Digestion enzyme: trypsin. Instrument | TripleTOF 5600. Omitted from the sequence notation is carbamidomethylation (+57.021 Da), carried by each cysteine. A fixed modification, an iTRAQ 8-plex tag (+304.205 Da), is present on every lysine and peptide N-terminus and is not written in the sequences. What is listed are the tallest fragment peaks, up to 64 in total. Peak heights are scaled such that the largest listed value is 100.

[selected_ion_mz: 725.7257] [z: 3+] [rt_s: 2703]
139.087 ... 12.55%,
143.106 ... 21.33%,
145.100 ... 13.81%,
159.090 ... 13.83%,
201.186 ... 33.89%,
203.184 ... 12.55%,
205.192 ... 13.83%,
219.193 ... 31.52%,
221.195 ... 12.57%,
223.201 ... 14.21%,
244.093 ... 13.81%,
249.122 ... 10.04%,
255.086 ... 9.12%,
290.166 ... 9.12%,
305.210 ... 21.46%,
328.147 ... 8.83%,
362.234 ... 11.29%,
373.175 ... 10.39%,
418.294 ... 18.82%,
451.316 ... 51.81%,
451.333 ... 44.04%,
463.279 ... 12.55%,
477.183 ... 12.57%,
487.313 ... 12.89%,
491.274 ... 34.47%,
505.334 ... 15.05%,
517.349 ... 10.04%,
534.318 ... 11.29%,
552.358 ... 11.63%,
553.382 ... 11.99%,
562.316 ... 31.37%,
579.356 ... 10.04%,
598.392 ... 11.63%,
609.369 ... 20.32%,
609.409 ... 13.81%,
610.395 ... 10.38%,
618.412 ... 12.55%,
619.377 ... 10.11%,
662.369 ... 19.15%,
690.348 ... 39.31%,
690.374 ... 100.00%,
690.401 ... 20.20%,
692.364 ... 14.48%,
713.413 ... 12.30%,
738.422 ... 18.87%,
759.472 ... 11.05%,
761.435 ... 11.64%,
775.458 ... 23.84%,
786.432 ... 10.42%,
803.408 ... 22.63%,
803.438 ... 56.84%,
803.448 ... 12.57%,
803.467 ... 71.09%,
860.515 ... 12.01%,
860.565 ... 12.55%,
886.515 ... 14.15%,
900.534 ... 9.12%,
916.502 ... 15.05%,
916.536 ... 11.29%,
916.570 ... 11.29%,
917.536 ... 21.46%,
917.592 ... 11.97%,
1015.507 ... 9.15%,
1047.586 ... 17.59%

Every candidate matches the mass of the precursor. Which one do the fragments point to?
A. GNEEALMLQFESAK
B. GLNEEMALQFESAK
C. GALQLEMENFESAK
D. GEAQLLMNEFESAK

Selected: D, GEAQLLMNEFESAK. Looking at matched b and y ions, we get 3 for A, 3 for B, 5 for C and 9 for D.

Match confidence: secure
Peak assignments:
690.374  b4
451.316  y1
491.274  b2
562.316  b3
775.458  a5
305.210  cleaved tag
738.422  y4
1047.586  b7
505.334  y2-NH3
803.448  b5
463.279  a2
362.234  b1
534.318  a3
916.536  b6
786.432  b5-NH3